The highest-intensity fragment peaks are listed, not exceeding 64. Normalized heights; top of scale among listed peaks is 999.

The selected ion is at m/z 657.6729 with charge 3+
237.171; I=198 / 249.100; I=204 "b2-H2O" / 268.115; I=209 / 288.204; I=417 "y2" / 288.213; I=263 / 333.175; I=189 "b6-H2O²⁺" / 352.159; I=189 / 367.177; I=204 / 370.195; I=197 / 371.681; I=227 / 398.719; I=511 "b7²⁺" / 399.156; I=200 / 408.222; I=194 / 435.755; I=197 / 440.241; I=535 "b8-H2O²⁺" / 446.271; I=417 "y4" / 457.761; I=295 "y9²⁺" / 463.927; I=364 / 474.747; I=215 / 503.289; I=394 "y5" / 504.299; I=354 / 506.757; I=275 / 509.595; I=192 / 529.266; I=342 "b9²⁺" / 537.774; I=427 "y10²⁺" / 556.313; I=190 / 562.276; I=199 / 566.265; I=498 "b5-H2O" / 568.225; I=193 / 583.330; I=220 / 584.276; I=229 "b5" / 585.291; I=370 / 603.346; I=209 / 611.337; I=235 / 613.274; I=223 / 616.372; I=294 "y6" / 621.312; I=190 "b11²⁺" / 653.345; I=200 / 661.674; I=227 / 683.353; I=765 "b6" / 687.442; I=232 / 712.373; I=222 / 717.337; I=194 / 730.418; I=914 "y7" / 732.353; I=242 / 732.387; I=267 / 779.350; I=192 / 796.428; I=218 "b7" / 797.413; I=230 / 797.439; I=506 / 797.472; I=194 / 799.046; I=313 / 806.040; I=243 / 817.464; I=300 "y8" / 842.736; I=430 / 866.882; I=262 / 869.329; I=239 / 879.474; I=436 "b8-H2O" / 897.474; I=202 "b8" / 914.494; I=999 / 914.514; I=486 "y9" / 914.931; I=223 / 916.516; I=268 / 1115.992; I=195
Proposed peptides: {"EHLGFVLTC[Carbamidomethyl]PSNLGTGLR": "99%"}
Elemental formula: C86H139N25O26S | Backbone bonds with an ion: 11 of 17 | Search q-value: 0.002 | Peptide ends: one end was not made by the enzyme | Order taken from the database: E1-F5, T15-G16, L17-R18

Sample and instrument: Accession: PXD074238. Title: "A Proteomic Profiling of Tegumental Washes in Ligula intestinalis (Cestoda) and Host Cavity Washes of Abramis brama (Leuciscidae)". The study characterises the host–parasite interface between Ligula intestinalis plerocercoids and their fish host, the common bream. Proteomes of tegumental washes from the parasite surface and of body cavity washes from infected and uninfected bream were compared, with each sample run in duplicate. Experimental condition: extract: PBS wash with protease inhibitors. Proteins were subjected to digestion with trypsin. The instrument in this experiment was timsTOF Pro.